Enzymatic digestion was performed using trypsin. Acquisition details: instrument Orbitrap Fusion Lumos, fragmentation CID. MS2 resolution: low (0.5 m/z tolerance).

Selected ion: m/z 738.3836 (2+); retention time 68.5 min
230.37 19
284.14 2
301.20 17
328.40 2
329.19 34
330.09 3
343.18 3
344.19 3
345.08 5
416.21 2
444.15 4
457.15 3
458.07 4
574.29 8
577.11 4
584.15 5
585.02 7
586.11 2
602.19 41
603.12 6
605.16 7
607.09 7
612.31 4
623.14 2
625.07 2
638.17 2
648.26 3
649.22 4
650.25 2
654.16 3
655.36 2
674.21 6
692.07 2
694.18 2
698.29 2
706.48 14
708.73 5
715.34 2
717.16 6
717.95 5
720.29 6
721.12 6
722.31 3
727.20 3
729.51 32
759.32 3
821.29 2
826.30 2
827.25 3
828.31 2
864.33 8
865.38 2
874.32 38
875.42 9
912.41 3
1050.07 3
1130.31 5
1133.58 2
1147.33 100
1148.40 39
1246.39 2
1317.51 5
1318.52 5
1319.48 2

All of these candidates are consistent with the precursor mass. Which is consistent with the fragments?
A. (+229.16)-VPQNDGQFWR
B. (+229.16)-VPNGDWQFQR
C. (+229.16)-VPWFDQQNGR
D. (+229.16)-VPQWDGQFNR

(+229.16)-VPWFDQQNGR, labeled C.

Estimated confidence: 0.99
Annotation:
a1 301.20
b1 329.19
y4-NH3 457.15
y9++ 574.29
y5 602.19
y5 iso1 603.12
b3 612.31
y6 717.16
p-H2O++ 729.51
b4 759.32
y7 864.33
y7 iso1 865.38
b5 874.32
b5 iso1 875.42
y9 1147.33
y9 iso1 1148.40